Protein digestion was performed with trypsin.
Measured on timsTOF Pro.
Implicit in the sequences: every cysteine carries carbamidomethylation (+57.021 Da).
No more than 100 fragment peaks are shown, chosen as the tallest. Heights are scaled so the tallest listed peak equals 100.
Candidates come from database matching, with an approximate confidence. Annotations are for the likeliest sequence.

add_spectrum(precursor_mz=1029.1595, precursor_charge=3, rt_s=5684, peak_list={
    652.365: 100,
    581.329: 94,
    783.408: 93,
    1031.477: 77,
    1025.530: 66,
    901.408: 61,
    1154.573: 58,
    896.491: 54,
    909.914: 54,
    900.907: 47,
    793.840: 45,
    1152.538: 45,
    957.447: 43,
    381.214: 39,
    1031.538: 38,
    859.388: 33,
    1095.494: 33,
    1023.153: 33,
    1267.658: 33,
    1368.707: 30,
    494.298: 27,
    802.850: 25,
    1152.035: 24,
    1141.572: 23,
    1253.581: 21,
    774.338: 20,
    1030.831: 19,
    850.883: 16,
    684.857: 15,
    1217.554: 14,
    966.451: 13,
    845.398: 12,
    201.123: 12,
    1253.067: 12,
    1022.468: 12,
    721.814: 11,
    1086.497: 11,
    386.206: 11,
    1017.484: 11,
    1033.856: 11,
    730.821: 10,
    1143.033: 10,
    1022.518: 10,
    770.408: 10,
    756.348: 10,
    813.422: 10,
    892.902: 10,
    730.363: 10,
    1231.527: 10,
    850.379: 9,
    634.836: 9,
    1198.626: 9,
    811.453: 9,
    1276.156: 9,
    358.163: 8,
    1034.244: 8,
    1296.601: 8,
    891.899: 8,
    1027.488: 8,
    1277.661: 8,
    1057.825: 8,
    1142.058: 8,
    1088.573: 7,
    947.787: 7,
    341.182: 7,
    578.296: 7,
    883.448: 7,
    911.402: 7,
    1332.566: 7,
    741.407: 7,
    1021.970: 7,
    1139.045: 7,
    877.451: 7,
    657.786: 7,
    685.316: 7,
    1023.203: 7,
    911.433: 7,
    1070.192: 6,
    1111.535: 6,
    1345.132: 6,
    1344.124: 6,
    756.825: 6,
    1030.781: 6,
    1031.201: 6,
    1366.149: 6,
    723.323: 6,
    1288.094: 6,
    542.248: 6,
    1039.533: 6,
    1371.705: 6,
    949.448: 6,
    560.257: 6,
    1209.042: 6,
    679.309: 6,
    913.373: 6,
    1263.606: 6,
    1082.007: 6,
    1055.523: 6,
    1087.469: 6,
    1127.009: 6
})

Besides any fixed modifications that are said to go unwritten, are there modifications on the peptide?
Yes, as follows: deamidation on Q20 and oxidation on M22.

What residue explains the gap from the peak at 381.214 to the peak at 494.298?
The separation is 113.084, consistent with leucine or isoleucine (L/I) at residue mass 113.084.

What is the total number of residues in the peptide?
It contains 28 residues.

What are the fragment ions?
783.408 y7
1025.530 y9
901.408 b17-NH3(2+)
1154.573 y10
896.491 y8
909.914 b17(2+)
900.907 b17-H2O(2+)
793.840 b15-H2O(2+)
1152.538 b21(2+) 13C
957.447 b18-H2O(2+)
381.214 y3
859.388 b16(2+)
1095.494 b20(2+)
1023.153 parent-H2O(3+)
1267.658 y11
1368.707 y12
494.298 y4
802.850 b15(2+)
1152.035 b21(2+)
774.338 b14(2+)
850.883 b16-NH3(2+)
684.857 y12(2+)
966.451 b18(2+)
201.123 a2
1022.468 b19-NH3(2+)
721.814 b13-H2O(2+)
1086.497 b20-H2O(2+)
386.206 int QSGL
730.821 b13(2+)
1143.033 b21-H2O(2+)
813.422 y15(2+)
850.379 b16-H2O(2+)
358.163 b3
1296.601 b24(2+)
1332.566 b12
741.407 y13(2+)
1021.970 b19-H2O(2+)
877.451 y16(2+)
657.786 b12-H2O(2+)
1344.124 b25-H2O(2+)
1288.094 b24-NH3(2+)
542.248 b5-H2O
560.257 b5
1263.606 y23(2+)
1055.523 y20-H2O(2+)

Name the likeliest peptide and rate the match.
DIETTNFHSEASQSGLTLEQ(+0.98)IM(+15.99)AAIYAK
Reliability: very strong
Alternatives: none close

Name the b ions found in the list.
b3, b5, b12, b13, b14, b15, b16, b17, b18, b20, b21 and b24.